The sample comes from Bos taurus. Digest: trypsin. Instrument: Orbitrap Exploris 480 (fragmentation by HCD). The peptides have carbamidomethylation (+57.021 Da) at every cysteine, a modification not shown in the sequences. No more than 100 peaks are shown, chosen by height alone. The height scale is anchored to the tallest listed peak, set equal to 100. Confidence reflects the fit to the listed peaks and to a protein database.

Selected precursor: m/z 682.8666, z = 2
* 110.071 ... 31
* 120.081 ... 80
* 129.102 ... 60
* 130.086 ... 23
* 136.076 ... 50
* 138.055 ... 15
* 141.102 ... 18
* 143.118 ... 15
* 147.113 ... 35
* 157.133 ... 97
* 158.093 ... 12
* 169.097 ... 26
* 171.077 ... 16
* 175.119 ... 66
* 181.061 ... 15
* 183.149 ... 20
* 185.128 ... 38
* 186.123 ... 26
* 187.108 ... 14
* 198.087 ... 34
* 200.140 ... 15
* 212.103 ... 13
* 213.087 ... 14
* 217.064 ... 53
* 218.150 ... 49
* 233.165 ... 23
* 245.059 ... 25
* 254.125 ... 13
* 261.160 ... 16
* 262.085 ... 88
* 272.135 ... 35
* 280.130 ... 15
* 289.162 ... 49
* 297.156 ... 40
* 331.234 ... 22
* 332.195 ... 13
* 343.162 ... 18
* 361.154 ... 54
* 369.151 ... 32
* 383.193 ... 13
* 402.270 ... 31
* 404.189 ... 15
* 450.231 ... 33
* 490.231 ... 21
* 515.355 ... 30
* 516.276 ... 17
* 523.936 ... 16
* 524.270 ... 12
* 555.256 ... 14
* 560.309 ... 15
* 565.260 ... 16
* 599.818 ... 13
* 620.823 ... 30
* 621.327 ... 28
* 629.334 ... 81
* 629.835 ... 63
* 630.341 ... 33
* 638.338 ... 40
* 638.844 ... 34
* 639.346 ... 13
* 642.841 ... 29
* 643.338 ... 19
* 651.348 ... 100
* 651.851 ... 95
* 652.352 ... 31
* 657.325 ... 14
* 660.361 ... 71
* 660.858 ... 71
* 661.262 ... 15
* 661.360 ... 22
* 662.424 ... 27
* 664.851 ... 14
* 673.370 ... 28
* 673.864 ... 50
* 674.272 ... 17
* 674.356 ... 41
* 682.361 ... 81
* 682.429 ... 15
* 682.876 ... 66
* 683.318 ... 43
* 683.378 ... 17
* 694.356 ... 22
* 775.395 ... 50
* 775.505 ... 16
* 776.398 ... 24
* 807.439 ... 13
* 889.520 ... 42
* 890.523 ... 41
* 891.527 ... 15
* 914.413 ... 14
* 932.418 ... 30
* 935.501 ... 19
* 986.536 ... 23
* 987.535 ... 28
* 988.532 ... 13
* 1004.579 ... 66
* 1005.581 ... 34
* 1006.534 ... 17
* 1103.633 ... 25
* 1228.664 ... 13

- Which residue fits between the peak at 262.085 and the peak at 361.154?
  A gap of 99.069 fits valine (V), residue mass 99.068.

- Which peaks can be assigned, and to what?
  147.113 y1
218.150 y2
331.234 y3
402.270 y4
515.355 y5
662.424 y6
775.505 y7
1004.579 y9
262.085 b2
361.154 b3
129.102 y1-H2O
130.086 y1-NH3
200.140 y2-H2O
198.087 b2-CH4SO
245.059 b2-NH3
297.156 b3-CH4SO
673.864 precursor-H2O 2+
674.356 precursor-NH3 2+
332.195 internal FLA
343.162 internal NDL
490.231 internal NDLF
120.081 immonium F
1005.581 y9 M+1

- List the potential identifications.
  M(ox)NVNDLFLAIAK 0.99

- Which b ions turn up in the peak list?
  b2 and b3.

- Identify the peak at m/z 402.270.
  The identity of the m/z 402.270 peak is y4: the last 4 residues (AIAK), charge 1+.

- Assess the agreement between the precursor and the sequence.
  Referenced to the computed m/z of 682.8658, the error is +1.2 ppm.

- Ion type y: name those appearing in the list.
  y1, y2, y3, y4, y5, y6, y7 and y9.